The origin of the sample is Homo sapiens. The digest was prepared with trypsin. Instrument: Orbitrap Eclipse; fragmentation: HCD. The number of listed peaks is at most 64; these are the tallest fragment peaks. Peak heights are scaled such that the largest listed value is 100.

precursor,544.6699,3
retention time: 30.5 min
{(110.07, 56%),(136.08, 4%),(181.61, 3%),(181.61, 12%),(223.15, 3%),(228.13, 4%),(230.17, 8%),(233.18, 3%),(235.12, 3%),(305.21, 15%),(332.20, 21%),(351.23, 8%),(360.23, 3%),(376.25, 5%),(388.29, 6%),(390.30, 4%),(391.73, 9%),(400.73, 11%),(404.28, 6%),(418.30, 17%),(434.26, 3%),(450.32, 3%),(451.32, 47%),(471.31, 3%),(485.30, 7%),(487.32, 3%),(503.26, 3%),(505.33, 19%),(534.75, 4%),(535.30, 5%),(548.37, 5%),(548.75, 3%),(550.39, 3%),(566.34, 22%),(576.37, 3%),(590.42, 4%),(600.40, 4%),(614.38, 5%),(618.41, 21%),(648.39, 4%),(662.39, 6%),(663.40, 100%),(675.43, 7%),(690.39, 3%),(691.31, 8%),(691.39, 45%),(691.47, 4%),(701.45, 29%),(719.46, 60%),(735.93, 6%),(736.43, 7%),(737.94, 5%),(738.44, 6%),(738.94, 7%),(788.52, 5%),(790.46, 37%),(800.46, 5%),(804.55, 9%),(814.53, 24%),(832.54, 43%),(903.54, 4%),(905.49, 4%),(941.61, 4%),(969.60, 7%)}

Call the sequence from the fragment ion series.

The 3+ precursor ion, m/z 544.6699, has neutral mass 1630.988 Da.

y ions read from the C-terminal end; the starting point is water plus a proton (19.018):
y1 451.32: +432.30 = K(+304.21)
y2 566.34: +115.02 = D
y3 663.40: +97.06 = P
y4 800.46: +137.06 = H
Delta (MH+ - last y): 831.54 = a gap that this step does not resolve

Start at 1.007 (a proton) and follow the b series from the N-terminus:
b1 418.30: +417.29 = L/I with the terminal +304.21
b2 505.33: +87.03 = S
b3 618.41: +113.08 = L/I
b4 719.46: +101.05 = T
b5 832.54: +113.08 = L/I
b6 969.60: +137.06 = H
Mass difference, last b ion to MH+ minus H2O: 644.38 = a gap that this step does not resolve

The match is [TMTpro]-LSLTLHPDK[TMTpro] (calculated mass 1630.990 Da). The masses do not tell L from I, so that choice is not read from the ladders.

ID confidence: very high
Explained peaks: 110.07 (imm. H) | 235.12 (int(HP)) | 305.21 (cleaved tag) | 332.20 (y3++) | 390.30 (a1) | 391.73 (y4-H2O++) | 400.73 (y4++) | 418.30 (b1) | 451.32 (y1) | 485.30 (b6++) | 487.32 (b2-H2O) | 505.33 (b2) | 566.34 (y2) | 590.42 (a3) | 600.40 (b3-H2O) | 618.41 (b3) | 663.40 (y3) | 691.47 (a4) | 701.45 (b4-H2O) | 719.46 (b4) | 800.46 (y4) | 804.55 (a5) | 814.53 (b5-H2O) | 832.54 (b5) | 941.61 (a6) | 969.60 (b6)